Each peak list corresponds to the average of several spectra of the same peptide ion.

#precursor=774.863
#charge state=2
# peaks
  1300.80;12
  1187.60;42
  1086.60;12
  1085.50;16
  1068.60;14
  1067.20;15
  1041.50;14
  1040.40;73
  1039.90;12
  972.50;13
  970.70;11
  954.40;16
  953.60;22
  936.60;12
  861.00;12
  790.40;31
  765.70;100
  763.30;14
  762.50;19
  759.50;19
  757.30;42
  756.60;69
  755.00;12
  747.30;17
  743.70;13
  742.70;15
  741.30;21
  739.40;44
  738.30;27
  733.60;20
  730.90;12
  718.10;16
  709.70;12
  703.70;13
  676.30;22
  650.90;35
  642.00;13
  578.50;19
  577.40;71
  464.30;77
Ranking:
1. FTIM[Oxidation]SYNVLC[Carbamidomethyl]ER (confidence 0.99)
Calculated mass: 1547.7112 Da | Intensity explained: 60% | Order not shown by the fragments: F1-T2, C10-R12
Peak labels: y3 at 464.30, y4 at 577.40, y4 isotope at 578.50, y10++ at 650.90, y5 at 676.30, b6-H2O at 741.30, b6 at 759.50, precursor-H2O++ at 765.70, y6 at 790.40, y7 at 953.60, y7 isotope at 954.40, b8 at 972.50, y8 at 1040.40, y8 isotope at 1041.50, b9-NH3 at 1068.60, b9 at 1085.50, b9 isotope at 1086.60, y9 at 1187.60, y10 at 1300.80

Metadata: The sample was sourced from Schizosaccharomyces pombe. The data were collected using CID fragmentation. Fragment m/z values are accurate only to about 0.5.